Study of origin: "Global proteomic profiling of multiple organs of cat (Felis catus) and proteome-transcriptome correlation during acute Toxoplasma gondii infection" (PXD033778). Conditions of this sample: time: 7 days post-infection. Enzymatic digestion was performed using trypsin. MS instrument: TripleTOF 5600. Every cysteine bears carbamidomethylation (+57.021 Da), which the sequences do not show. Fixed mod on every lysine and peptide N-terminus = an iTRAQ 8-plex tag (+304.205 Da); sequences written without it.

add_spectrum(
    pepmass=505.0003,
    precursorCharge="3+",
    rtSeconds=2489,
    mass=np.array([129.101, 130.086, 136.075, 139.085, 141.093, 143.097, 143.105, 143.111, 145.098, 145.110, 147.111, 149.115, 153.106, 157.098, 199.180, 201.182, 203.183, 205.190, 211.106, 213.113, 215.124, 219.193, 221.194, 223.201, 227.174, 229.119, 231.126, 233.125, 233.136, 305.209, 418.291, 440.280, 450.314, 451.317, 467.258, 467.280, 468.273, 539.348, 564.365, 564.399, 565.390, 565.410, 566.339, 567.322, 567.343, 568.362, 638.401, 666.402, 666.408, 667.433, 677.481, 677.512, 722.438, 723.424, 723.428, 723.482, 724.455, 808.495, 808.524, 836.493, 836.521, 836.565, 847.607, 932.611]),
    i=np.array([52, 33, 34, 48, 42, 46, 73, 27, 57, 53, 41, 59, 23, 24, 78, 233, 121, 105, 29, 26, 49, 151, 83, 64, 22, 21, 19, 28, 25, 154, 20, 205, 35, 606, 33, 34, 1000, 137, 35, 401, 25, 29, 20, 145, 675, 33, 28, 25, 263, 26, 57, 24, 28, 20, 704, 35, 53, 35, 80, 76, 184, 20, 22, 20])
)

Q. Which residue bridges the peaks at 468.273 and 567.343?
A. They sit 99.070 apart, and that matches valine (V) (residue mass 99.068).

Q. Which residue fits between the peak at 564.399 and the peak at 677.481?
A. The two peaks differ by 113.082; this matches leucine or isoleucine (L/I), residue mass 113.084.

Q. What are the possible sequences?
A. {"YVVGLIIK": "confident"}

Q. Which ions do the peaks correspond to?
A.
- b1, 468.27
- b4, 723.43
- b2, 567.34
- y1, 451.32
- y2, 564.40
- b3, 666.41
- a1, 440.28
- b5, 836.52
- intact tag, 305.21
- a2, 539.35
- a5, 808.52
- int. LI-CO, 199.18
- y3, 677.48
- int. VG-CO, 129.10
- Imm-Y, 136.08
- int. VG, 157.10
- int. LI, 227.17

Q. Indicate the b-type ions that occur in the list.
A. b1, b2, b3, b4 and b5.

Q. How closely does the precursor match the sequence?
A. The calculated m/z comes out at 505.0040, for an error of -7.3 ppm.

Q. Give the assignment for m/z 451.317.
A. m/z 451.317 is labelled y1, which refers to the last residue (K), charge 1+.

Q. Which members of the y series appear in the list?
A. y1, y2 and y3.